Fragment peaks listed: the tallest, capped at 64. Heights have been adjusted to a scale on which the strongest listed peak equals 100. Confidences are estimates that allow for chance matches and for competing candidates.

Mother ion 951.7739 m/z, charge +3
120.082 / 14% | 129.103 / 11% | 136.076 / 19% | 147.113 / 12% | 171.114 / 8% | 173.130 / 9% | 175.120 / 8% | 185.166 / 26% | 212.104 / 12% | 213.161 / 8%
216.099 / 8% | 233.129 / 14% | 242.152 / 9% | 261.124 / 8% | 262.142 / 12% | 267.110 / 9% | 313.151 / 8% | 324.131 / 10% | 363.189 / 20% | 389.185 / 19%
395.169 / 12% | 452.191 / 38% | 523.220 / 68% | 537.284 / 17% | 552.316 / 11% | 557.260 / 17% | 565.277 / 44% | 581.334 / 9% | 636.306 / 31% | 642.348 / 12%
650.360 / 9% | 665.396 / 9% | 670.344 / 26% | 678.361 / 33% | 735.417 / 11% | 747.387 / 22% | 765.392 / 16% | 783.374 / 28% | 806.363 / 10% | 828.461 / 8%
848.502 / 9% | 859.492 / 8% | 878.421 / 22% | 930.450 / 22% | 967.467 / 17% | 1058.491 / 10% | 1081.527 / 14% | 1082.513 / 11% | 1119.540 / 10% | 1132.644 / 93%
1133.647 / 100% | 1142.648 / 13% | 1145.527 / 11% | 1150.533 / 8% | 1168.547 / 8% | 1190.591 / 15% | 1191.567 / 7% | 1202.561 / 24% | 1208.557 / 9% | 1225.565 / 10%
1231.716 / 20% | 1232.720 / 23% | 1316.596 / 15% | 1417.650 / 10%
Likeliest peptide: [Formyl]-HTGAGILSMANSGPNTNGSQFFIC[Carbamidomethyl]TDK (55%); alternatively HT[Formyl]GAGILSMANSGPNTNGSQFFIC[Carbamidomethyl]TDK (30%)
The doubt is over which residue is modified.
Protein: Peptidyl-prolyl cis-trans isomerase CYP18-4 (CYP18-4, Q42406)
Neutral mass: 2852.300 Da
Fragment assignments, taking the likeliest candidate: 120.082 -> imm F | 129.103 -> y1-H2O | 147.113 -> y1 | 171.114 -> internal-GI | 212.104 -> internal-PN | 216.099 -> internal-NT | 242.152 -> internal-AGI | 262.142 -> y2 | 267.110 -> b2 | 313.151 -> internal-PNT | 324.131 -> b3 | 363.189 -> y3 | 395.169 -> b4 | 452.191 -> b5 | 523.220 -> y4 | 537.284 -> a6 | 565.277 -> b6 | 636.306 -> y5 | 678.361 -> b7 | 747.387 -> b8-H2O | 765.392 -> b8 | 783.374 -> y6 | 806.363 -> y14-NH3^2 | 878.421 -> b9-H2O | 930.450 -> y7 | 967.467 -> b10 | 1058.491 -> y8 | 1081.527 -> b11 | 1145.527 -> y9 | 1150.533 -> b12-H2O | 1168.547 -> b12 | 1202.561 -> y10 | 1208.557 -> b13-NH3 | 1225.565 -> b13 | 1316.596 -> y11 | 1417.650 -> y12

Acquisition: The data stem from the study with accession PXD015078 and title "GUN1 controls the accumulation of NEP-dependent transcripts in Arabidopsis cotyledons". Organism: Arabidopsis thaliana. The sample: strain: Col-0; genotype: wild type; material: seedlings (cotyledons); treatment: lincomycin; time: 6 days after sowing; extract: soluble protein fraction. Digestion enzyme: trypsin. The spectra were recorded on Q Exactive.